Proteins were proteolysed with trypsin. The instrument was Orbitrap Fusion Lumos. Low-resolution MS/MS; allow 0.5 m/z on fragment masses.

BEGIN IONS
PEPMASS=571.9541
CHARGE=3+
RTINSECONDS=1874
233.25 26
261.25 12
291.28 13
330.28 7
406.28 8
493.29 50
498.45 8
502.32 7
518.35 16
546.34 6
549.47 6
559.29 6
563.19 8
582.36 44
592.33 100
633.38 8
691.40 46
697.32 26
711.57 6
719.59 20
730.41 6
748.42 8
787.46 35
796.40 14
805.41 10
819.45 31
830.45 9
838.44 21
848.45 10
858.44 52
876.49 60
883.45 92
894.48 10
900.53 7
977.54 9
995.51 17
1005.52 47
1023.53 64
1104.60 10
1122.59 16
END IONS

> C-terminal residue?
K = lysine.

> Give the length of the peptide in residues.
Residues: 16.

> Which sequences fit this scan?
EFSRLDGAFVVSDSGK - very strong

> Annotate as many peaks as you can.
291.28: y3; 406.28: y4; 493.29: y5; 502.32: b4-H2O; 592.33: y6; 633.38: b5; 691.40: y7; 719.59: y14(2+); 730.41: b6-H2O; 748.42: b6; 787.46: b7-H2O; 805.41: b7; 838.44: y8; 848.45: a8; 858.44: b8-H2O; 876.49: b8; 995.51: a9; 1005.52: b9-H2O; 1023.53: b9; 1104.60: b10-H2O; 1122.59: b10

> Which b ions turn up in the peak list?
b5, b6, b7, b8, b9 and b10.